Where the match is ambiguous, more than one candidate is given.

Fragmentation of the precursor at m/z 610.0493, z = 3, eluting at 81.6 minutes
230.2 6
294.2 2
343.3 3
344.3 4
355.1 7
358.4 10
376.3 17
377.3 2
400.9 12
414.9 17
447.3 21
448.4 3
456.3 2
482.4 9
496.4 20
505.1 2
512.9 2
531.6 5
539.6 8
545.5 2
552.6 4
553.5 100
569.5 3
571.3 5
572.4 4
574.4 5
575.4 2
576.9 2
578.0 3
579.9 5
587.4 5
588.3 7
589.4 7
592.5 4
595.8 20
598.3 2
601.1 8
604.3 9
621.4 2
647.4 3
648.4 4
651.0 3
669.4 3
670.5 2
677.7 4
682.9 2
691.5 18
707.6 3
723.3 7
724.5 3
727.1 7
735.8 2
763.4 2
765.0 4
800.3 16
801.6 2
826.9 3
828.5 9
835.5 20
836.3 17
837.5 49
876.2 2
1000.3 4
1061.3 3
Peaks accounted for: 553.5: b5^2+, 837.5: y5, 447.3: y2, 496.4: b4^2+, 691.5: b7^2+, 414.9: b3^2+, 376.3: y1, 358.4: b2^2+, 604.3: precursor-H2O^3+, 828.5: b3, 601.1: b6-H2O^2+, 727.1: b8^2+, 587.4: b1, 448.4: y2 isotope, 377.3: y1 isotope, 621.4: y8^2+, 294.2: b1^2+
Likeliest peptide: (tmt)-K(tmt)QLYNIYAK(tmt) (prob. 99%)
Modified residues: a TMT 6/10/11-plex tag on the N-terminus, a TMT 6/10/11-plex tag on K1 and a TMT 6/10/11-plex tag on K9 | Share of listed intensity explained: 55% | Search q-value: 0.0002 | Observed mass: 1827.126 Da

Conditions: The sample derives from Homo sapiens. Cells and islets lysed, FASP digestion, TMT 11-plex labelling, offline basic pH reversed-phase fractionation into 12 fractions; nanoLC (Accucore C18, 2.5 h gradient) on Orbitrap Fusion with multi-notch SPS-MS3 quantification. Experimental condition: run type: fraction series; material: hiPSC-derived pancreatic endocrine cells and adult pancreatic islets (mixed in TMT pool); extract: basic pH reversed-phase peptide fraction. Digestion was done with trypsin. MS2 spectra: CID, acquired on Orbitrap Fusion. Expect fragment mass errors of up to 0.5 m/z.